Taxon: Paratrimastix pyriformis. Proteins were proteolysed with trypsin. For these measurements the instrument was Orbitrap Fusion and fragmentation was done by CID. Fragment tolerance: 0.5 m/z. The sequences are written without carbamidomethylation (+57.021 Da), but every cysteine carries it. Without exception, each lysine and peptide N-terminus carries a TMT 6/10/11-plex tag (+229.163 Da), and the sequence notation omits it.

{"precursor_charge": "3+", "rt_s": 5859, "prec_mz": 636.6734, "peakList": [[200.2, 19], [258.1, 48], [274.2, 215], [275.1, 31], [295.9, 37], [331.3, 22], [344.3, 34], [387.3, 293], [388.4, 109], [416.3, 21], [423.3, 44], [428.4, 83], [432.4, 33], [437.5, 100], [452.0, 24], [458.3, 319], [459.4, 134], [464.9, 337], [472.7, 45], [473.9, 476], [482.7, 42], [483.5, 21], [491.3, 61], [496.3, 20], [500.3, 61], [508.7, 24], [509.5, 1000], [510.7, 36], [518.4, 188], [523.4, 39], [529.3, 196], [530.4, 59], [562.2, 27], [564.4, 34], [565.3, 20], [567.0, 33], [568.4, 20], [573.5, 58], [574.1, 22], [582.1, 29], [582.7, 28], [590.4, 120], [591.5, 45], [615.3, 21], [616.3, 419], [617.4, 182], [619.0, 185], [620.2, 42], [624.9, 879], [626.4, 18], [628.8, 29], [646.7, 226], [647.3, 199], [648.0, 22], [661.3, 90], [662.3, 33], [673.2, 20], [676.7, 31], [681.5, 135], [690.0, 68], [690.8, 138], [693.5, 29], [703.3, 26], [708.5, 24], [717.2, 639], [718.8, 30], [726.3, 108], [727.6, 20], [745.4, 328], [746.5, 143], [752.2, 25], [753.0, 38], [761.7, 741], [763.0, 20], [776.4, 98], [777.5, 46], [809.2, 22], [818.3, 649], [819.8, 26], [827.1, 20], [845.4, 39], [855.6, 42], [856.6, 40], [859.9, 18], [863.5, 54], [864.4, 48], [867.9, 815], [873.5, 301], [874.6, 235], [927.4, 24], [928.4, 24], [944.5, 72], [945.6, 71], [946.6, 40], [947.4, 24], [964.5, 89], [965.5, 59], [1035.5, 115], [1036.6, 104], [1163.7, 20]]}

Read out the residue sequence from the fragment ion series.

The precursor m/z of 636.6734 at charge 3+ translates to a neutral mass of 1906.998 Da.

y-ion ladder, read starting at the C-terminus, from H2O plus a proton (19.018):
y2 274.2: +255.2 = a gap that may be R + V (this step gives no order)
y3 387.3: +113.1 = L/I
y4 458.3: +71.0 = A
y5 529.3: +71.0 = A
y6 616.3: +87.0 = S
y7 745.4: +129.1 = E
y8 873.5: +128.1 = Q
y9 944.5: +71.0 = A
End of the y ladder to MH+: 963.5 = a stretch of undetermined residues

Reading from the N-terminal end, the b series starts at a proton (1.007):
b1 344.3: +343.3 = N with the terminal +229.16
b2 491.3: +147.0 = F
b3 590.4: +99.1 = V
b4 661.3: +70.9 = A
b5 776.4: +115.1 = D
b6 863.5: +87.1 = S
b7 964.5: +101.0 = T
b8 1035.5: +71.0 = A
b9 1163.7: +128.2 = Q

Reading, N- to C-terminus: NFVADSTAQESAAL<gap 255.2> (unresolved stretches are given as masses). L is written for L/I.

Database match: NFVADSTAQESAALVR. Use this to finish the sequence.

255.2 Da is VR, whose residues add up to 255.170.
Total: 1906.995 Da calculated, 1906.998 Da from the precursor.

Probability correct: 0.99
Interpreted peaks: 509.5 = b8-H2O^2, 867.9 = b15^2, 761.7 = b13^2, 818.3 = b14^2, 717.2 = b12-H2O^2, 616.3 = y6, 745.4 = y7, 458.3 = y4, 873.5 = y8, 387.3 = y3, 646.7 = b10^2, 274.2 = y2, 529.3 = y5, 518.4 = b8^2, 617.4 = y6 iso1, 746.5 = y7 iso1, 690.8 = b11^2, 681.5 = b11-H2O^2, 459.4 = y4 iso1, 590.4 = b3, 1035.5 = b8, 388.4 = y3 iso1, 726.3 = b12^2, 437.5 = y8^2, 776.4 = b5, 661.3 = b4, 964.5 = b7, 428.4 = y8-H2O^2, 944.5 = y9, 491.3 = b2, 965.5 = b7 iso1, 530.4 = y5 iso1, 863.5 = b6, 777.5 = b5 iso1, 472.7 = y9^2, 591.5 = b3 iso1, 845.4 = b6-H2O, 523.4 = y10^2, 344.3 = b1, 567.0 = y11^2, 662.3 = b4 iso1, 1163.7 = b9